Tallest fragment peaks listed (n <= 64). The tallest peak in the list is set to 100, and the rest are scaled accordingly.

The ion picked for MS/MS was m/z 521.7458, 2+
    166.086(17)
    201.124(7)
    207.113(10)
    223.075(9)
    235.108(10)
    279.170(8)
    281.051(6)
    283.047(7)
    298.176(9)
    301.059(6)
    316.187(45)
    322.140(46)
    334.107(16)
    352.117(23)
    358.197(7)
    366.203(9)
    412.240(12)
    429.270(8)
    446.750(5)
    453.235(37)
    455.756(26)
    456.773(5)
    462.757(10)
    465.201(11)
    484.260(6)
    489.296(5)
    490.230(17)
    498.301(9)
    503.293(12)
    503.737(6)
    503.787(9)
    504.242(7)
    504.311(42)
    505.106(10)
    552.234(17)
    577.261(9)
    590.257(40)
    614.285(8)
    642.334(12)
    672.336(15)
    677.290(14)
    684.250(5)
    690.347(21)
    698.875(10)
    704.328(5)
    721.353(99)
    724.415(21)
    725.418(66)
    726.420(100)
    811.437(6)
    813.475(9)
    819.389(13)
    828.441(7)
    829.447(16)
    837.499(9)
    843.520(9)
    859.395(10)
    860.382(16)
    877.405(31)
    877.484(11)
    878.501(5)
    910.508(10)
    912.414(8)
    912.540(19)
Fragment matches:
- y1 +F, 166.086
- y2 +L, 279.170
- y3 +S, 366.203
- y4 +S, 453.235
- y7 +PGN, 721.353
- b2 +SF, 235.108
- b3 +S, 322.140
- b6 +PGN, 590.257
- b7 +S, 677.290
- b9 +SL, 877.405
- y7-NH3, 704.328
- b9-H2O, 859.395
- b9-NH3, 860.382
- a2, 207.113
Best candidate: SFSPGNSSLF (prob. 99%)
Molecular formula: C47H67N11O16
Precursor error: +0.3 ppm
Cleavages seen: 6 of 9
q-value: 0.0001
Taxon: Homo sapiens
Precursor neutral mass: 1041.477 Da
Probably mixed in: NFDLSIEGM[Oxidation] (2+, m/z 521.23): y2 223.075, y3 352.117, y4 465.201, b4 490.230, y5 552.234, b5 577.261, b6 690.347, b7 819.389

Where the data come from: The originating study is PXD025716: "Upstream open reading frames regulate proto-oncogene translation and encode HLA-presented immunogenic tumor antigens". This one is from Homo sapiens. Immunopeptidome study searching for HLA class I ligands derived from upstream open reading frames (uORFs) in malignant and benign tissues to find tumor-associated antigens. This deposit holds only benign CD34-enriched hematopoietic progenitor cells from five donors, each measured in 3 to 5 technical replicate injections. Experimental condition: material: CD34-enriched hematopoietic progenitor cells from mobilized blood; clinical group: benign (no hematological malignancy); extract: HLA class I peptides (W6/32 immunoaffinity); method: nano-LC-MS/MS, Orbitrap Fusion Lumos, CID, positive. Protease: none. Fragmented using CID.